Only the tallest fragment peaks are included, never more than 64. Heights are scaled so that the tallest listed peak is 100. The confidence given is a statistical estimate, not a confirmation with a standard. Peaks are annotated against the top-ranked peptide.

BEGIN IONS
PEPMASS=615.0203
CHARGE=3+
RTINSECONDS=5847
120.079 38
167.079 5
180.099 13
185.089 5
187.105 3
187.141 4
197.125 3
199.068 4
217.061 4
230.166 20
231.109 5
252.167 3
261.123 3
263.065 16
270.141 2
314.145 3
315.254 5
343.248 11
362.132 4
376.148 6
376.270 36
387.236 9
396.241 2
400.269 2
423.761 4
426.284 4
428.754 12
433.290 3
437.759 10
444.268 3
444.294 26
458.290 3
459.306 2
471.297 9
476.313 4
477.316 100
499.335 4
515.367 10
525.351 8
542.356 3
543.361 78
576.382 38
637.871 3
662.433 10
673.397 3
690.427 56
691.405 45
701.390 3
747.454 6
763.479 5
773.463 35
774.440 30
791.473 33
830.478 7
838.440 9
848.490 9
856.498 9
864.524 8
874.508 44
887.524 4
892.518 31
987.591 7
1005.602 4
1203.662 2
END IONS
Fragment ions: 376.270 [y1+ +K(tmt)]; 477.316 [y2+ +T]; 576.382 [y3+ +V]; 691.405 [y4+ +D]; 838.440 [y5+ +M(ox)]; 343.248 [b1+ +(tmt)-L]; 444.294 [b2+ +T]; 543.361 [b3+ +V]; 690.427 [b4+ +F]; 791.473 [b5+ +T]; 892.518 [b6+ +T]; 1005.602 [b7+ +L]; 459.306 [y2-H2O+]; 673.397 [y4-H2O+]; 774.440 [y5-CH4SO+]; 887.524 [y6-CH4SO+]; 426.284 [b2-H2O+]; 525.351 [b3-H2O+]; 773.463 [b5-H2O+]; 874.508 [b6-H2O+]; 987.591 [b7-H2O+]; 1203.662 [b9-CH4SO+]; 315.254 [a1+]; 515.367 [a3+]; 662.433 [a4+]; 763.479 [a5+]; 864.524 [a6+]; 261.123 [internal LM(ox)]; 263.065 [internal M(ox)D]; 362.132 [internal M(ox)DV]; 376.148 [internal LM(ox)D]; 120.079 [imm(F)]; 230.166 [tag ion]
Hits: {"(tmt)-LTVFTTLM(ox)DVTK(tmt)": "high, 99%"}
Calculated monoisotopic mass: 1842.0578 Da
Precursor mass error: -10.2 ppm
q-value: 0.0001
Taxon: Mus musculus

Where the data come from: Organism: Mus musculus. Recorded for this sample: run type: fraction series; material: striatum; mixed conditions: vehicle + L-dopa and sitagliptin + L-dopa; fraction: fraction 01. Protease for the digest: trypsin. Setup: Orbitrap Exploris 240, HCD.